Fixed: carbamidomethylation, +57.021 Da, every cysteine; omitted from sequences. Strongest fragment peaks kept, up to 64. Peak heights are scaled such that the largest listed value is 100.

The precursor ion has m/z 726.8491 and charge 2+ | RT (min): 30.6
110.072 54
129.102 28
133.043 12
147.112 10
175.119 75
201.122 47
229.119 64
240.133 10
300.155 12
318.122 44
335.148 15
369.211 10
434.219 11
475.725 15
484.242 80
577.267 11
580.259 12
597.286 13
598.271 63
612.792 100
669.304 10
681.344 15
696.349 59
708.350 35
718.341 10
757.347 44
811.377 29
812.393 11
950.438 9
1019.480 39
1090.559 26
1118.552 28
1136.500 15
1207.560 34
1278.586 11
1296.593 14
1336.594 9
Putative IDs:
1. VEAADRDVYVCR: 0.99
Monoisotopic mass: 1451.6827 Da | Mass error: +0.6 ppm | Bonds covered: 9 of 11 | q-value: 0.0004
Fragment annotation: 612.792 is y(10)(2+), 484.242 is y(7)(2+), 175.119 is y(1), 229.119 is b(2), 696.349 is y(5), 201.122 is a(2), 318.122 is y(2)-17, 757.347 is b(7), 1019.480 is b(9), 1207.560 is y(10)-17, 811.377 is y(6), 1118.552 is b(10), 1090.559 is a(10), 335.148 is y(2), 475.725 is y(7)-17(2+), 597.286 is y(4), 133.043 is imm. C(cam), 300.155 is b(3), 580.259 is y(4)-17, 1278.586 is b(11), 434.219 is y(3), 718.341 is parent-17(2+), 1336.594 is y(11)-17

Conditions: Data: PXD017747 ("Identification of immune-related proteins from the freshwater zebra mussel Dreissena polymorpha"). Sample organism: Dreissena polymorpha. The peptides come from proteins digested with trypsin. The instrument was Q Exactive HF.